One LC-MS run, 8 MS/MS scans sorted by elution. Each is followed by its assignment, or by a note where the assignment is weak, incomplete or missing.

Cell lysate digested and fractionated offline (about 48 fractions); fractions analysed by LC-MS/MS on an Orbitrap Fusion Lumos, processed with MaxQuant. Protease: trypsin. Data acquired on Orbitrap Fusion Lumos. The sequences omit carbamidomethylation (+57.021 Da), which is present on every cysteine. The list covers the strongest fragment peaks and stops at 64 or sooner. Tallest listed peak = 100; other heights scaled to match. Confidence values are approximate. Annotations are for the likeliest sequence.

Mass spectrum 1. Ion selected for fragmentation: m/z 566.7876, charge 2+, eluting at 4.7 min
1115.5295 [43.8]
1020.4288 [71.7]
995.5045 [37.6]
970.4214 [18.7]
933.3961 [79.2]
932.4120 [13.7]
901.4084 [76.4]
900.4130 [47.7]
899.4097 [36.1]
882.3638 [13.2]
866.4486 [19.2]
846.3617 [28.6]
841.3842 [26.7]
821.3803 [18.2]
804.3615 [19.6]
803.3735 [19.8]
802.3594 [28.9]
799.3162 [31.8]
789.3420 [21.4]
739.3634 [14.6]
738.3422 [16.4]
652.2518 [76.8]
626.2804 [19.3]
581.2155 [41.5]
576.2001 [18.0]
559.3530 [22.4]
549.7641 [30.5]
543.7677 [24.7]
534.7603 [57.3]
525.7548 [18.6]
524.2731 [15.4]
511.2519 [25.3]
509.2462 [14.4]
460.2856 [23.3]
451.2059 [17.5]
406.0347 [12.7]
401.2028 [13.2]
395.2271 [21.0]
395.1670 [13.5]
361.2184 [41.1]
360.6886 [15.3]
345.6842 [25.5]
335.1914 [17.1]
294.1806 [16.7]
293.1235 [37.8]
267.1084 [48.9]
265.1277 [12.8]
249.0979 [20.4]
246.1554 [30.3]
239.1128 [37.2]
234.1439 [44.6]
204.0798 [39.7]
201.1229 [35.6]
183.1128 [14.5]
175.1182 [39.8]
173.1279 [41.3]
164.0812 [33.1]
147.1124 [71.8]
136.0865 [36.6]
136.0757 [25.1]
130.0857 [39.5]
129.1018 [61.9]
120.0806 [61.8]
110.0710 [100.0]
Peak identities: 147.11 y1 +K, 294.18 y2 +F, 395.23 y3 +T, 524.27 y4 +E, 995.50 y8, 267.11 b2 +HE, 395.17 b3 +Q, 738.34 b6 +TLE, 129.10 y1-H2O, 130.09 y1-NH3, 249.10 b2-H2O, 821.38 b7-H2O, 239.11 a2, 110.07 imm(H), 120.08 imm(F)
Top candidate: HEQTLETFK - 0.95
Theoretical neutral mass: 1131.5560 Da; Bond coverage: 7 of 8; Measured neutral mass: 1131.561 Da

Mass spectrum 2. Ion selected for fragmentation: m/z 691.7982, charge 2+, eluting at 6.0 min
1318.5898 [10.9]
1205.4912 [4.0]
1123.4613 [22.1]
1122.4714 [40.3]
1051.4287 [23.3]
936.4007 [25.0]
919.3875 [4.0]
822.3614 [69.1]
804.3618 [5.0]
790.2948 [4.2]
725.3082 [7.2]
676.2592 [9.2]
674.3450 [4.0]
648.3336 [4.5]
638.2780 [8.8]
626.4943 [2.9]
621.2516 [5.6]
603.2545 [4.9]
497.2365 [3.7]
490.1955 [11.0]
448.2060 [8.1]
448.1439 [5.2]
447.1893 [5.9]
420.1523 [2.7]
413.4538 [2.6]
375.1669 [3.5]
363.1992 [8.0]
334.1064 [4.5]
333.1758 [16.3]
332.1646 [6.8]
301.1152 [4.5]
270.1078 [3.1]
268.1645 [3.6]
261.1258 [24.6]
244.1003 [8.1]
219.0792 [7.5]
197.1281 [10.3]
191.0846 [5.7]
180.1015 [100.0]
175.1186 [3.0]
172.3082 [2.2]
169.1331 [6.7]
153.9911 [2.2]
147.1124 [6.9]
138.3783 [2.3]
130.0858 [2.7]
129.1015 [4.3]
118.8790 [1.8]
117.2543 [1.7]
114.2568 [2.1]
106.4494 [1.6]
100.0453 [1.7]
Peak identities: no assignments
Top candidate: none found
Measured neutral mass: 1381.582 Da

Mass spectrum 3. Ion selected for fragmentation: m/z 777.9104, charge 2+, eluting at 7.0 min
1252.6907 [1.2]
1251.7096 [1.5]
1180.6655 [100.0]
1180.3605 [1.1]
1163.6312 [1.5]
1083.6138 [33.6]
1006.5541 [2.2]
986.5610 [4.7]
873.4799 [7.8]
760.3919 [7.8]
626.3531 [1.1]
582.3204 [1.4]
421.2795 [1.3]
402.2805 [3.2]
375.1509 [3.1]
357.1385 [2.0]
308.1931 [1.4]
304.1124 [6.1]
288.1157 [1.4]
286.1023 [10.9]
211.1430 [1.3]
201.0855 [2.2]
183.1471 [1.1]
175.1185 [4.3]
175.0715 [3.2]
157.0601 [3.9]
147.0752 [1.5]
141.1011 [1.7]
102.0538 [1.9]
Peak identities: no assignments
Top candidate: unknown
Measured neutral mass: 1553.806 Da

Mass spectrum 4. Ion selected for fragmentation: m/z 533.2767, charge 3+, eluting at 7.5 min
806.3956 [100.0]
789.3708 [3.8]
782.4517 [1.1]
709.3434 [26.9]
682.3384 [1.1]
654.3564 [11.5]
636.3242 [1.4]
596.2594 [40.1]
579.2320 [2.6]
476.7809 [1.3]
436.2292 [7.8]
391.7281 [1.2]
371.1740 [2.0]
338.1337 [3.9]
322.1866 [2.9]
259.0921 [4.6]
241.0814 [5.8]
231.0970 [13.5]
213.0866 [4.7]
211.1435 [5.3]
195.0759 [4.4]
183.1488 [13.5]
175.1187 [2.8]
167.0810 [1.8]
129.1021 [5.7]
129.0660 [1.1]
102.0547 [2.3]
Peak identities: no assignments
Top candidate: none found
Measured neutral mass: 1596.808 Da

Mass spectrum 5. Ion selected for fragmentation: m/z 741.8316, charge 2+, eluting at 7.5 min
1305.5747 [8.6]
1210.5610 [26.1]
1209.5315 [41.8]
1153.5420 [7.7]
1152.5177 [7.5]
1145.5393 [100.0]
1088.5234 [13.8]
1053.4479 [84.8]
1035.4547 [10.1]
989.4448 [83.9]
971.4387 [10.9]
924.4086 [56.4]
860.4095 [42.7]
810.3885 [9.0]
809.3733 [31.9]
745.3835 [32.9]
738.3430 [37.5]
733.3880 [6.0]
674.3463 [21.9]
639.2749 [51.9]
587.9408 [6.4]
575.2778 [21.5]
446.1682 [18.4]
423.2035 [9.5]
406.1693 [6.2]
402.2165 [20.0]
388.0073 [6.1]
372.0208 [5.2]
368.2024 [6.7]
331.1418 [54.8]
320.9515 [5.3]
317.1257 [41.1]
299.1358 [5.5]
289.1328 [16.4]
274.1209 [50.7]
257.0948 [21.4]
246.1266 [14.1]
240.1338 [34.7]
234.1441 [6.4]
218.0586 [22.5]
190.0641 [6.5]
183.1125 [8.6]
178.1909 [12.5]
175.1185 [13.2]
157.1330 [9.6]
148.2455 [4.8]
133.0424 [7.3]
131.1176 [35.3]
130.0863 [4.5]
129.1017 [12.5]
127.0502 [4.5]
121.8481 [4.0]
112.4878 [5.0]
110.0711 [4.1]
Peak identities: 175.12 y1 +R, 423.20 y3 +M[+15.9949]T, 639.27 y5 +SE, 738.34 y6 +V, 809.37 y7 +A, 924.41 y8 +D, 1053.45 y9 +E, 1152.52 y10 +V, 1209.53 y11 +G, 274.12 b2 +IC, 331.14 b3 +G, 575.28 y5-CH4SO, 674.35 y6-CH4SO, 745.38 y7-CH4SO, 860.41 y8-CH4SO, 989.44 y9-CH4SO, 1088.52 y10-CH4SO, 1145.54 y11-CH4SO, 1305.57 y12-CH4SO, 246.13 a2, 317.13 internal CGV, 446.17 internal CGVE, 133.04 imm(C(cam))
Top candidate: ICGVEDAVSEM[+15.9949]TR - 0.99
Theoretical neutral mass: 1481.6490 Da; Bond coverage: 9 of 12; Measured neutral mass: 1481.649 Da

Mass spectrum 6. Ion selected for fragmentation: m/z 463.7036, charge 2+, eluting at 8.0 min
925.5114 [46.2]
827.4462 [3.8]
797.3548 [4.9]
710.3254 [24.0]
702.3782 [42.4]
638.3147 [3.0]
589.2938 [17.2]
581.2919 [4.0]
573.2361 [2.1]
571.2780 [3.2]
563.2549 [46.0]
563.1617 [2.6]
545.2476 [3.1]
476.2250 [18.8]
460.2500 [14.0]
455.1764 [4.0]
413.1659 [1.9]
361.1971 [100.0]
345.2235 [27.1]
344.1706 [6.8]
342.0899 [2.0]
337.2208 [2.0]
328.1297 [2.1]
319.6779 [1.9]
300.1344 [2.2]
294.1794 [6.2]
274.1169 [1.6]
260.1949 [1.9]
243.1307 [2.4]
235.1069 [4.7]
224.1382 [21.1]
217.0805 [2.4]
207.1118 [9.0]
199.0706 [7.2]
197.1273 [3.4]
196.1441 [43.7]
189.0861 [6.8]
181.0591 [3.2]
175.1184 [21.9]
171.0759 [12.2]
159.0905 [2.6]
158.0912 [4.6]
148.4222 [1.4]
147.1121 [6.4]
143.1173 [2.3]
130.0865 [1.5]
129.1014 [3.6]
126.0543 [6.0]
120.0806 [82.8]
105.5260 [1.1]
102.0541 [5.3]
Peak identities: 175.12 y1 +R, 361.20 y2 +W, 476.23 y3 +D, 710.33 y5 +YA, 797.35 y6 +S, 217.08 b2 +ES, 158.09 y1-NH3, 344.17 y2-NH3, 199.07 b2-H2O, 102.05 a1, 189.09 a2, 159.09 imm(W)
Top candidate: ESYADWR - 0.80; else other - 0.20
Measured neutral mass: 925.393 Da

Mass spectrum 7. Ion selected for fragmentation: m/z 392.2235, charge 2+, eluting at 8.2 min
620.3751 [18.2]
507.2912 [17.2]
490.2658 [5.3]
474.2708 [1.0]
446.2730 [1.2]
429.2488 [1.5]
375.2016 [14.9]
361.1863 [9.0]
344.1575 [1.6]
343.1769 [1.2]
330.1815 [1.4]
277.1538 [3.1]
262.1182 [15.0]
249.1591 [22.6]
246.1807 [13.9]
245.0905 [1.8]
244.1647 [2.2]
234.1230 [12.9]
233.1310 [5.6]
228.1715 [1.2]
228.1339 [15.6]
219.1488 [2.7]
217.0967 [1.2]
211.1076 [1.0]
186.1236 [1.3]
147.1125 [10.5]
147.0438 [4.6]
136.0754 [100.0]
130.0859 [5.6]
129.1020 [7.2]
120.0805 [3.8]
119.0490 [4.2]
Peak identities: no assignments
Top candidate: no reliable match
Measured neutral mass: 782.432 Da

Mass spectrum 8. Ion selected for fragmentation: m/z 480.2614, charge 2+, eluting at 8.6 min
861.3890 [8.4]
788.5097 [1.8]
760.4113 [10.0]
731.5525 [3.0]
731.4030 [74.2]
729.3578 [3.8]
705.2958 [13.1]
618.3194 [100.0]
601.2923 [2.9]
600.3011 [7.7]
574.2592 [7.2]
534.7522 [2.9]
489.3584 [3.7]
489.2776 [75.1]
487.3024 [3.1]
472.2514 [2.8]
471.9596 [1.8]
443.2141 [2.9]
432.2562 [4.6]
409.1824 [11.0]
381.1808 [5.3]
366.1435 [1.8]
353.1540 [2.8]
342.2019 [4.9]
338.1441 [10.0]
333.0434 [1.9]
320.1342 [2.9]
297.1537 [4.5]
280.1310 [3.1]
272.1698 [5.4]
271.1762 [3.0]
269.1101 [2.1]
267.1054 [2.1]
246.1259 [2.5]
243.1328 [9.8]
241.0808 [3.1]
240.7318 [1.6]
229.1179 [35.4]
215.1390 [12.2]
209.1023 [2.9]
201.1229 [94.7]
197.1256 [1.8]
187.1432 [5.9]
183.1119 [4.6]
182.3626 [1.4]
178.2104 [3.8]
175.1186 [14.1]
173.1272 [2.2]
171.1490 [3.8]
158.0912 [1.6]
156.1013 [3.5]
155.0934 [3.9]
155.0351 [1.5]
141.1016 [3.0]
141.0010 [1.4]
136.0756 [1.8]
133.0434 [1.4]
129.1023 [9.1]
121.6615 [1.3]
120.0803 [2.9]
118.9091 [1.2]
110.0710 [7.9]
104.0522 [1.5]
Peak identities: 175.12 y1 +R, 432.26 y4 +GSL, 489.28 y5 +G, 618.32 y6 +E, 731.40 y7 +I, 229.12 b2 +DI, 342.20 b3 +I, 158.09 y1-NH3, 271.18 y2-NH3, 472.25 y5-NH3, 601.29 y6-NH3, 201.12 a2, 215.14 internal IE-CO, 243.13 internal IE
Top candidate: DIIEGGSLR - 0.90
Theoretical neutral mass: 958.5084 Da; Bond coverage: 5 of 8; Measured neutral mass: 958.508 Da